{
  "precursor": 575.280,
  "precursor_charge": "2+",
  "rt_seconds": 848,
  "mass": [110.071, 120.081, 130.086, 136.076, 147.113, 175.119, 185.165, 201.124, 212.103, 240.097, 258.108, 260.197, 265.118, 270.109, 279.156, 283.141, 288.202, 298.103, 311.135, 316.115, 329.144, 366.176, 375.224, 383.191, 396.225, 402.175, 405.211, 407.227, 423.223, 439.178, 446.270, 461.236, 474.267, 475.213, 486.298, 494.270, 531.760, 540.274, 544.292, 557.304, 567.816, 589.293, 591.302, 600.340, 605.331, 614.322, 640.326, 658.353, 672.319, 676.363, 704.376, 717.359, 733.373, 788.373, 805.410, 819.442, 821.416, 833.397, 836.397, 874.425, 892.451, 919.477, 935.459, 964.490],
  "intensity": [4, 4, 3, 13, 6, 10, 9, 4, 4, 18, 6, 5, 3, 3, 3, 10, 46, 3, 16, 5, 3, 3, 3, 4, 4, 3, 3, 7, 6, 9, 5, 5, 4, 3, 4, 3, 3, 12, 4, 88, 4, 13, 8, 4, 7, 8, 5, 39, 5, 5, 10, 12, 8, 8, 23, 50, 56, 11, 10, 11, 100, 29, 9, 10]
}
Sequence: EQAYTPGDLR
Assignment confidence: 99%
Elemental formula: C49H76N14O18; Monoisotopic mass: 1148.5462 Da; Bonds covered: 6 of 9; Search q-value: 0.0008; Neutral mass: 1148.545 Da
Marked peaks: 136.076: imm. Y; 175.119: y1+; 240.097: b2-H2O+; 258.108: b2+; 265.118: int(YT); 270.109: int(PGD); 279.156: y5++; 288.202: y2+; 311.135: b3-H2O+; 329.144: b3+; 383.191: int(PGDL); 540.274: y5-NH3+; 557.304: y5+; 658.353: y6+; 821.416: y7+; 892.451: y8+

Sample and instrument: Taxon: Polytomella sp. SAG 198.80. The sample: strain: SAG 198.80; material: cells; medium: HBP medium with butyrate (1 gC/L); time: exponential growth phase. Cleavage enzyme: trypsin. Data were collected on Q Exactive HF.